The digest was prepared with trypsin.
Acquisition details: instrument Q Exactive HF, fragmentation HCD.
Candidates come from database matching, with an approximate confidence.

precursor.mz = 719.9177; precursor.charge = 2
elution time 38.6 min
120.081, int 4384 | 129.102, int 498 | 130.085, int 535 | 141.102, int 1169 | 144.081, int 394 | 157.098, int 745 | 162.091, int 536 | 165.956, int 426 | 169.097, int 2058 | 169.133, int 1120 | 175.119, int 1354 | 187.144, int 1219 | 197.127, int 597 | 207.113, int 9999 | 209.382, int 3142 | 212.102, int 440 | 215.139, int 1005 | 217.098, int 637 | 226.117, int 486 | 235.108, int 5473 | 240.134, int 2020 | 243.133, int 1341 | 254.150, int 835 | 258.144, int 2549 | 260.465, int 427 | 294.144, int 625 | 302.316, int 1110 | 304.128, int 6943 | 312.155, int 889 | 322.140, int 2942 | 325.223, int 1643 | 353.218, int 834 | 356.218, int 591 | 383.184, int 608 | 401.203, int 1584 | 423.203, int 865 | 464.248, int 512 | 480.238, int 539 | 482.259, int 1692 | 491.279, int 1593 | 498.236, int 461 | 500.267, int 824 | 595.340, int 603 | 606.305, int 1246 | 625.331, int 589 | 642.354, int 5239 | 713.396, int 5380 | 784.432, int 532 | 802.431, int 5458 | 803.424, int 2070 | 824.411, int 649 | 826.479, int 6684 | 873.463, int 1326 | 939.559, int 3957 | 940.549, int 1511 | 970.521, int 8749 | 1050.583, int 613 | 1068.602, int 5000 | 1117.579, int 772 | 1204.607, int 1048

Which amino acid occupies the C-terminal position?
Arginine (R).

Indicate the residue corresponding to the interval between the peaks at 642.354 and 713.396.
Taking the difference yields 71.042, in agreement with alanine (A), residue mass 71.037.

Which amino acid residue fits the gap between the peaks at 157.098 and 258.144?
Subtraction gives 101.046, which matches the residue mass of threonine (T) (101.048).

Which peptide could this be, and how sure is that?
VGTIEIIAPQIER (firm, 99%)

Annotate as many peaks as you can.
a2 (129.10), b2 (157.10), y1 (175.12), b3-18 (240.13), b3 (258.14), b4-18 (353.22), IEI internal (356.22), GTIE internal (401.20), b5-18 (482.26), b5 (500.27), b6-18 (595.34), y5-17 (625.33), y5 (642.35), y6 (713.40), y7 (826.48), y8 (939.56), y9-18 (1050.58), y9 (1068.60)